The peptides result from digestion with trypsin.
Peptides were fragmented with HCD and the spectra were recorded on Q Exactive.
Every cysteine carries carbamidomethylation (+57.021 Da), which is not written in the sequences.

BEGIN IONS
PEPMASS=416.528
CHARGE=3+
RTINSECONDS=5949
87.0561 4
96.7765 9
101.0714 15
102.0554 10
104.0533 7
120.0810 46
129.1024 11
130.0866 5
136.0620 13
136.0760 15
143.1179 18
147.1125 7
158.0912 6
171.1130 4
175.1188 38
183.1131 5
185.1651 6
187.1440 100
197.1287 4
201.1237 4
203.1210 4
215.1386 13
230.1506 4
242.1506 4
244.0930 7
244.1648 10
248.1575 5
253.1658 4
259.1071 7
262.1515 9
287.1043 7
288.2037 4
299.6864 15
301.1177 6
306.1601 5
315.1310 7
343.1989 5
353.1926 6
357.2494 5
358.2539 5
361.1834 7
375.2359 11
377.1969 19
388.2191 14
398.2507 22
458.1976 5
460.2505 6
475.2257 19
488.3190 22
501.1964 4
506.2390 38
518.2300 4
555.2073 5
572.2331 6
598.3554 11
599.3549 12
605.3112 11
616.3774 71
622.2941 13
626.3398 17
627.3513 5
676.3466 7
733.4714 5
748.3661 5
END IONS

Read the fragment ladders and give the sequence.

For the precursor at m/z 416.528 in charge state 3+, the neutral mass is 1246.562 Da.

y series from the C-terminal end, starting value H2O + H+ (19.018):
y1 175.1188: +156.1010 = R
y2 306.1601: +131.0413 = M
y3 377.1969: +71.0368 = A
y4 506.2390: +129.0421 = E
y5 605.3112: +99.0722 = V
y6 676.3466: +71.0354 = A
Last y ion to whole peptide (MH+): 571.22 = an open gap

b series | from N-terminus | start H+ (1.007):
b2 244.0930: +243.0857 = maybe D + Q, or E + N, or G + W; order not shown
b3 315.1310: +71.0380 = A
b? 501.1964: +186.0654 = maybe W, or A + D, or E + G; order not shown
b? 572.2331: +71.0367 = A

Combined: (243.0857 Da)A(186.0654 Da)AAVEAMR. These steps give only the mass of each gap.

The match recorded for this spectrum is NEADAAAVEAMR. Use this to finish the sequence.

NE weighs 243.086, for the gap of 243.0857.
DA weighs 186.064, for the gap of 186.0654.
Its calculated mass is 1246.561 Da, and the precursor gives 1246.562.

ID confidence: 99%
Identified fragments:
mz,ion
506.2390,y(4)
175.1188,y(1)
377.1969,y(3)
605.3112,y(5)
102.0554,immonium E
104.0533,immonium M
244.0930,b(2)
315.1310,b(3)
676.3466,y(6)
572.2331,b(6)
158.0912,y(1)-NH3
555.2073,b(6)-NH3
306.1601,y(2)
501.1964,b(5)
242.1506,int. AAV
87.0561,a(1)